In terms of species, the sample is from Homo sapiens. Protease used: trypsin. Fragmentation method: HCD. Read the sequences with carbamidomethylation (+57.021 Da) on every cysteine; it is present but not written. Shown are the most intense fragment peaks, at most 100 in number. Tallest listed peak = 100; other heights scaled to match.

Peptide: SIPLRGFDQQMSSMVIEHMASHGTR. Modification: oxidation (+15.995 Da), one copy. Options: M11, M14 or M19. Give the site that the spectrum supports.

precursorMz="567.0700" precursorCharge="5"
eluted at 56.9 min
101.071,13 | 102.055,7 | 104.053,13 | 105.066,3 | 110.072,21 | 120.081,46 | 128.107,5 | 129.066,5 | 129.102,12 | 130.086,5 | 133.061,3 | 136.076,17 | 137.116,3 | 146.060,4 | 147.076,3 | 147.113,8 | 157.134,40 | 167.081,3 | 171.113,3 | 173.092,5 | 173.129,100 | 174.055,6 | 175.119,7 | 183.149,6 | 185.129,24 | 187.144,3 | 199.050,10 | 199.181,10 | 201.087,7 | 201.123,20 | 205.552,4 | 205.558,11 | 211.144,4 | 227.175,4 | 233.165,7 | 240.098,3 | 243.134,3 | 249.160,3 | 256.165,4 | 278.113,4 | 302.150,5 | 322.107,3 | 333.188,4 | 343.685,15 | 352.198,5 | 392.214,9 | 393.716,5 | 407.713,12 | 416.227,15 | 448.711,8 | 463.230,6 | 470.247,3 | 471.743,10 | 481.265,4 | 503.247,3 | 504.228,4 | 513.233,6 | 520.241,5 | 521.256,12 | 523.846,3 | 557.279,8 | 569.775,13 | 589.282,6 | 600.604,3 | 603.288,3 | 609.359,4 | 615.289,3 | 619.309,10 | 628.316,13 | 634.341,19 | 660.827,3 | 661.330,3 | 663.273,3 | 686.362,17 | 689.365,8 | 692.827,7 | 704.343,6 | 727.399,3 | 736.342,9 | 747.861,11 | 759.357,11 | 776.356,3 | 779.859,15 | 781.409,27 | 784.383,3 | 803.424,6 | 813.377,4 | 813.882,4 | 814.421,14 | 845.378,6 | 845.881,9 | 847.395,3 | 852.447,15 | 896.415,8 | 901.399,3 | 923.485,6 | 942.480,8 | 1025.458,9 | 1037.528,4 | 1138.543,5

Modification at M14 explains y12++ at 692.827, y13++ at 736.342 and y14++ at 779.859; modification at M11 does not. The evidence from y10++ at 569.775, y11++ at 619.309 and y7 at 759.357 fits M14 and not M19. Position of the modification: M14. Written out: SIPLRGFDQQMSSM[Oxidation]VIEHMASHGTR.

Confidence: probable
Peak identities: immonium Q 101.071; immonium E 102.055; immonium M 104.053; immonium H 110.072; immonium F 120.081; a2 173.129; y1 175.119; b2 201.123; SSM[Oxidation] internal 322.107; y3 333.188; y8++ 448.711; y4 470.247; y9-H2O++ 504.228; y9++ 513.233; y14+++ 520.241; y5 557.279; y10++ 569.775; y11++ 619.309; y6 628.316; y12-CH4SO++ 660.827; y12-CH4SO++ isotope 661.330; PLRGFD internal 686.362; y12++ 692.827; y13-CH4SO++ 704.343; y13++ 736.342; y14-CH4SO++ 747.861; y7 759.357; y14++ 779.859; y15-CH4SO++ 813.377; y15-CH4SO++ isotope 813.882; y15++ 845.378; y15++ isotope 845.881; y8 896.415; y9 1025.458; y10 1138.543